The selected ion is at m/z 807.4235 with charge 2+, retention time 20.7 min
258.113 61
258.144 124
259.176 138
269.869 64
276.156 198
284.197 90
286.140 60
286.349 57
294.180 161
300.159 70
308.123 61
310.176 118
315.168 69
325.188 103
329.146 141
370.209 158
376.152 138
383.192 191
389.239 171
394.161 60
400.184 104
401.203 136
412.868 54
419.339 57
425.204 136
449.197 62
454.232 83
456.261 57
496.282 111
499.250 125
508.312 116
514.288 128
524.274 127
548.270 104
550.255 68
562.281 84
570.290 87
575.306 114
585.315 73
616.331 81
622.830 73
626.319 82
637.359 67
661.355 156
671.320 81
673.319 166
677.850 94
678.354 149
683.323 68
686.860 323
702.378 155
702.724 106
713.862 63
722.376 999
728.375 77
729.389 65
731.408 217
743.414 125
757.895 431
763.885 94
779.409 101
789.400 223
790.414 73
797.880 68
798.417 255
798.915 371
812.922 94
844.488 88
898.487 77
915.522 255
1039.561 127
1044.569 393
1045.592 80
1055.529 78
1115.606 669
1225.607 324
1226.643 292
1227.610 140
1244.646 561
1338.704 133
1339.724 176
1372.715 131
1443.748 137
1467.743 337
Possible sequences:
1) VAAQEAEALRADLEK (90%)
Mods: none; Elemental formula: C68H116N20O25; Monoisotopic mass: 1612.8420 Da; Precursor error: -5.9 ppm; Taxon: Myxococcus xanthus; Measured neutral mass: 1612.832 Da; Stretches of unproven order: A11-D12
Assigned peaks:
- 258.144: y2-H2O
- 276.156: y2
- 300.159: internal ADL
- 329.146: internal AQE
- 370.209: b4
- 389.239: y3
- 400.184: internal AAQE
- 456.261: internal LRAD
- 499.250: b5
- 570.290: b6
- 575.306: y5
- 622.830: y11++
- 677.850: y12-H2O++
- 678.354: y12-NH3++
- 686.860: y12++
- 713.862: y13-NH3++
- 722.376: y13++
- 731.408: y6
- 757.895: y14++
- 798.417: parent-H2O++
- 798.915: parent-NH3++
- 844.488: y7
- 915.522: y8
- 1039.561: b10
- 1044.569: y9
- 1115.606: y10
- 1225.607: b12
- 1226.643: y11-H2O
- 1227.610: y11-NH3
- 1244.646: y11
- 1338.704: b13
- 1372.715: y12
- 1443.748: y13
- 1467.743: b14

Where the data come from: The sample material stems from Myxococcus xanthus DK 1622. Conditions of this sample: strain: DK1622 background; material: cells. Enzyme used for proteolysis: trypsin. Measured on Orbitrap Exploris 480 (HCD).